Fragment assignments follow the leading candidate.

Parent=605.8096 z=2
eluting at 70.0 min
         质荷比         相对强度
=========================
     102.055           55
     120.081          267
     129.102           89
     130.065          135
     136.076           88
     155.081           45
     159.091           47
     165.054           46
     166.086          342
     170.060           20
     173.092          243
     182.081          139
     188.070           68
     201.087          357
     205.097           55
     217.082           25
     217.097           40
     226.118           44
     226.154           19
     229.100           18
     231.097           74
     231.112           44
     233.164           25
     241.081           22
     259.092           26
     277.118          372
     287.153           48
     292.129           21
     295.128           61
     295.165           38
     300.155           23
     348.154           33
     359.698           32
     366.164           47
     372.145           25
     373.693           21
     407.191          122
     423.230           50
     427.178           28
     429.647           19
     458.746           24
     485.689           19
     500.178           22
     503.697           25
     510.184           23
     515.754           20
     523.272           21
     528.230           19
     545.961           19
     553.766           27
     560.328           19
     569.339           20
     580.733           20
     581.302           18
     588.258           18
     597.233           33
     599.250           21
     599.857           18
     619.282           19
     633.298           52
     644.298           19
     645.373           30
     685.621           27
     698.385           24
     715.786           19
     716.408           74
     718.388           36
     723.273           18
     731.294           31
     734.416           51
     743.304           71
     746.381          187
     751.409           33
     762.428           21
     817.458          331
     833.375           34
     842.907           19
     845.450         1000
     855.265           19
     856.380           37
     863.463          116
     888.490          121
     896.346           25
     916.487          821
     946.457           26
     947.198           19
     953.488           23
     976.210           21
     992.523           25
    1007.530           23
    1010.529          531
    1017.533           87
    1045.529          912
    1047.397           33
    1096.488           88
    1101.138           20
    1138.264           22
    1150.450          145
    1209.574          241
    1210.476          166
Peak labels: 166.086 is y1 +F; 295.128 is y2 +E; 366.164 is y3 +A; 734.416 is y6 +RLV; 863.463 is y7 +E; 1010.529 is y8 +F; 201.087 is b2 +AE; 348.154 is b3 +F; 633.298 is b5 +ER; 746.381 is b6 +L; 373.693 is b6++; 845.450 is b7 +V; 423.230 is b7++; 916.487 is b8 +A; 458.746 is b8++; 1045.529 is b9 +E; 523.272 is b9++; 277.118 is y2-H2O; 716.408 is y6-H2O; 992.523 is y8-H2O; 173.092 is a2; 718.388 is a6; 817.458 is a7; 888.490 is a8; 1017.533 is a9; 300.155 is internal-VAE; 102.055 is immonium E; 120.081 is immonium F
Proposed peptide: AEFERLVAEF
Est. probability: 99%
Also possible: none
Modified residues: none; Elemental formula: C56H83N13O17; Bond coverage: 8 of 9; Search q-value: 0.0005; Source protein: Nesprin-3 (SYNE3, Q6ZMZ3); Position in protein: 688-697; Protein's organism: Homo sapiens

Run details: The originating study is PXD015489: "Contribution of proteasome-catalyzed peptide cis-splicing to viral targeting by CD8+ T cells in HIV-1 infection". The sample was prepared from Homo sapiens. Recorded for this sample: strain: C8166; material: T cell line cells; treatment: uninfected; extract: HLA class I-bound peptides (W6/32 immunoprecipitation). The peptides went into the measurement without being digested by a protease. Measured on Orbitrap Fusion Lumos.